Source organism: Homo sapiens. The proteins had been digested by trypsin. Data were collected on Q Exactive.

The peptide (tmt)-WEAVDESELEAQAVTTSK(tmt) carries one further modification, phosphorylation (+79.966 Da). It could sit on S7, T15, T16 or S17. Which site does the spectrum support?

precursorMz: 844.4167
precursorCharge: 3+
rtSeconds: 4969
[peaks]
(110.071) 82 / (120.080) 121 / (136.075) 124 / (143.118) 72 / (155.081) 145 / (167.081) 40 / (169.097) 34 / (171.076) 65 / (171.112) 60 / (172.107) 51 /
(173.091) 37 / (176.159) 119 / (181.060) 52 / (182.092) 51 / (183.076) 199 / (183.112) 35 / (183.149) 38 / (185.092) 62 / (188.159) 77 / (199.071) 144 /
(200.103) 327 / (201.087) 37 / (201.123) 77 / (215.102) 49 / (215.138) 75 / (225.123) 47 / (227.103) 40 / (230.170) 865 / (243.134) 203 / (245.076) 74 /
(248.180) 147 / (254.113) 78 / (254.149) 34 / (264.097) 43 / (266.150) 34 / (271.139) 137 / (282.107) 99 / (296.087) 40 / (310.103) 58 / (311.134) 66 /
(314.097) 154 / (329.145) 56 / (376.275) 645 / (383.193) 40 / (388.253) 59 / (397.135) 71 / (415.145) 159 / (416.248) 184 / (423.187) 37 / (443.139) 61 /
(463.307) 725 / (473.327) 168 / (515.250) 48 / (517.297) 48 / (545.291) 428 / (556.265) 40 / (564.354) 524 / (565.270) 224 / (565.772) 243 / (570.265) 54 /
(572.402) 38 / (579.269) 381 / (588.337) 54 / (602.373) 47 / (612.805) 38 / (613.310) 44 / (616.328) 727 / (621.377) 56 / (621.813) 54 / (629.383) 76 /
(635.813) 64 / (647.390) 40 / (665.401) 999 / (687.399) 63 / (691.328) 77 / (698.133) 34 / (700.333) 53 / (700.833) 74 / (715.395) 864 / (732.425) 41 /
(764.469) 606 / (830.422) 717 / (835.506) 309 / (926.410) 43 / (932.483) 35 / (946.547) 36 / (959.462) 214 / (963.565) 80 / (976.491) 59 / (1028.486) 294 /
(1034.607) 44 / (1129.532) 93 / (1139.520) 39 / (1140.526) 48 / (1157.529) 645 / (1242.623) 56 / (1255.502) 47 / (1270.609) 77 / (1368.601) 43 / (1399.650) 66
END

The ion evidence from y4 at 665.401, y5 at 764.469 and y6 at 835.506 matches a modified S7 and not a modification on T15. y3 at 564.354, y4 at 665.401 and y5 at 764.469 can be explained by S7 but not by T16. S7 accounts for y2 at 463.307, y4 at 665.401 and y5 at 764.469, which S17 cannot do. Localized to S7: (tmt)-WEAVDES(ph)ELEAQAVTTSK(tmt).

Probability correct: 99%
Ions assigned: y4 at 665.401, cleaved tag at 230.170, b4 at 715.395, b3 at 616.328, y2 at 463.307, b5 at 830.422, y1 at 376.275, b8-H3PO4 at 1157.529, y5 at 764.469, y3 at 564.354, b2 at 545.291, int(AQ) at 200.103, y6 at 835.506, b7-H3PO4 at 1028.486, b6 at 959.462, int(EL) at 243.134, int(EA-H2O) at 183.076, b1 at 416.248, int(AQA) at 271.139, y7 at 963.565, b9-H3PO4 at 1270.609, int(VT) at 201.123, int(EL-CO) at 215.138, int(DE) at 245.076, int(AV-CO) at 143.118, int(EAQ-H2O) at 311.134, b10-H3PO4 at 1399.650, a4 at 687.399, int(AV) at 171.112, a1 at 388.253, int(EAQ) at 329.145, a3 at 588.337, int(AQ-CO) at 172.107, int(VD) at 215.102, a2 at 517.297, int(EL-H2O) at 225.123, b8 at 1255.502, y8 at 1034.607, b9 at 1368.601, y4-H2O at 647.390, int(EA-CO) at 173.091, int(EA) at 201.087, y7-NH3 at 946.547, int(VT-H2O) at 183.112